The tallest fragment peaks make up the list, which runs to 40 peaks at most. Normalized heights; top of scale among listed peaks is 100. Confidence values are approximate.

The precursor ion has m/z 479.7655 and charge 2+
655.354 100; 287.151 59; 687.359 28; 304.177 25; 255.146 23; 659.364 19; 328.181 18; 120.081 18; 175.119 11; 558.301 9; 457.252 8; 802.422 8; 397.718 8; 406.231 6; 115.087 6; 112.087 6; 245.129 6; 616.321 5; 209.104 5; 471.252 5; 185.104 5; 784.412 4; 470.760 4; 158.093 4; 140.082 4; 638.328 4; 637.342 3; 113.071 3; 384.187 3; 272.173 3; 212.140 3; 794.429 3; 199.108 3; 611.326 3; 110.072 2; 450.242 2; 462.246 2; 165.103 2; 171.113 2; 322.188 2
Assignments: 112.087 imm(R-NH3), 120.081 imm(F), 158.093 y1-NH3, 171.113 internal PT-CO, 175.119 y1, 199.108 internal PT, 255.146 y2-NH3, 272.173 y2, 287.151 b2-NH3, 304.177 b2, 328.181 y7++, 384.187 internal PTGGA, 397.718 y8-NH3++, 406.231 y8++, 457.252 y5, 470.760 parent-H2O++, 471.252 parent-NH3++, 558.301 y6, 616.321 b6, 637.342 y7-H2O, 638.328 y7-NH3, 655.354 y7, 659.364 a7, 687.359 b7, 784.412 b8, 794.429 y8-NH3
Call: FRPTGGAPR, probability 0.95
Mods: none
Formula: C42H67N15O11
Error: +2.1 ppm
Explained intensity: 88%
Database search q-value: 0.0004
Protein match: 40S ribosomal protein S26 (rps26, Q6P6E2)
Protein's organism: Danio rerio

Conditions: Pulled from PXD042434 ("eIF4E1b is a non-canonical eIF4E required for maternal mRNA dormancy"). Material from Danio rerio was analysed. The peptides come from proteins digested with trypsin. Fragmentation method: HCD.